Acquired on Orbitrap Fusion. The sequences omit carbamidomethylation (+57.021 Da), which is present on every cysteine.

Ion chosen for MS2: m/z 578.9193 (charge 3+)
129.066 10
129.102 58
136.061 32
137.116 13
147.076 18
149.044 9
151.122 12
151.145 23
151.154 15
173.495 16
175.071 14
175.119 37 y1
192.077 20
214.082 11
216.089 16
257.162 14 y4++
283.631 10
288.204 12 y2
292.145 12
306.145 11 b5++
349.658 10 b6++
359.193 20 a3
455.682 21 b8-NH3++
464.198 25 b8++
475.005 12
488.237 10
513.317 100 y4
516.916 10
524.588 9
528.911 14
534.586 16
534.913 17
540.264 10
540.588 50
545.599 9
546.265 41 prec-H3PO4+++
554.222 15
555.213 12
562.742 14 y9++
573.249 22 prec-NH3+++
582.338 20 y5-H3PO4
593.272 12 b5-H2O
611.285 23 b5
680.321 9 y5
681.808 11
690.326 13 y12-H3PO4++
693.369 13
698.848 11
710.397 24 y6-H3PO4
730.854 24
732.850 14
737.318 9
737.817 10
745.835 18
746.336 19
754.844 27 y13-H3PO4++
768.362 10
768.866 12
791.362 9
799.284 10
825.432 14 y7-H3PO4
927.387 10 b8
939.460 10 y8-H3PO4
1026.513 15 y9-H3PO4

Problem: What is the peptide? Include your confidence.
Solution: KEESHSNDQS[Phospho]PQIR
Match confidence: 0.99

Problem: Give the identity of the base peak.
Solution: The peak at m/z 513.317 is assigned to y4, which represents the last 4 residues (PQIR), charge 1+.